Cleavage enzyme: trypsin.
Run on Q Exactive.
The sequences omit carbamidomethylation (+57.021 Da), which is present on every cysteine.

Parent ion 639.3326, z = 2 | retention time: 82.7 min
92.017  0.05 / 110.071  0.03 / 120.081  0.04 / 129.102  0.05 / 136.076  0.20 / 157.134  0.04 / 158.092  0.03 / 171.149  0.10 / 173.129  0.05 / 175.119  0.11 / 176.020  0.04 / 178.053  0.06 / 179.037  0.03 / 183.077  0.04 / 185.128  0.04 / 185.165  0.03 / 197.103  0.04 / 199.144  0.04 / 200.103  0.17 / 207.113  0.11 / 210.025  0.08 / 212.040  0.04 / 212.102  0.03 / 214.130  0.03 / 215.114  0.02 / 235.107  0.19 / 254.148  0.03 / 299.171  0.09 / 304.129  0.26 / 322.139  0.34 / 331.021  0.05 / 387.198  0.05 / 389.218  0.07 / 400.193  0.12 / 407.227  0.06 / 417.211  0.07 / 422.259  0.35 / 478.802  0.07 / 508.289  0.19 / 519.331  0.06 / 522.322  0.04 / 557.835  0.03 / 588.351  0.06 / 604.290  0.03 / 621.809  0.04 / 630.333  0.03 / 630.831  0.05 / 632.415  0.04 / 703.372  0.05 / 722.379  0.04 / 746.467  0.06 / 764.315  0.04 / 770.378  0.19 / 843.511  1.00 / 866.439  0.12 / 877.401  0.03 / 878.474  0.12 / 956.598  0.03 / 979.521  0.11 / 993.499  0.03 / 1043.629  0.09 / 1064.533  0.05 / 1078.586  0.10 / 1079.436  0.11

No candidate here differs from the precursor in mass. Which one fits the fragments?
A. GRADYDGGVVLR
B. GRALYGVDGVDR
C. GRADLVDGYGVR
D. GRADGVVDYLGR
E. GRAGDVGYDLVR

GRADGVVDYLGR, option D.

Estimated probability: 99%
Matched peaks: imm(Y) = 136.08; y1-NH3 = 158.09; y1 = 175.12; b2-NH3 = 197.10; b2 = 214.13; y2-NH3 = 215.11; b4 = 400.19; y4 = 508.29; precursor-H2O²⁺ = 630.33; y6 = 722.38; b8 = 770.38; y8 = 878.47; y9 = 993.50; y10 = 1064.53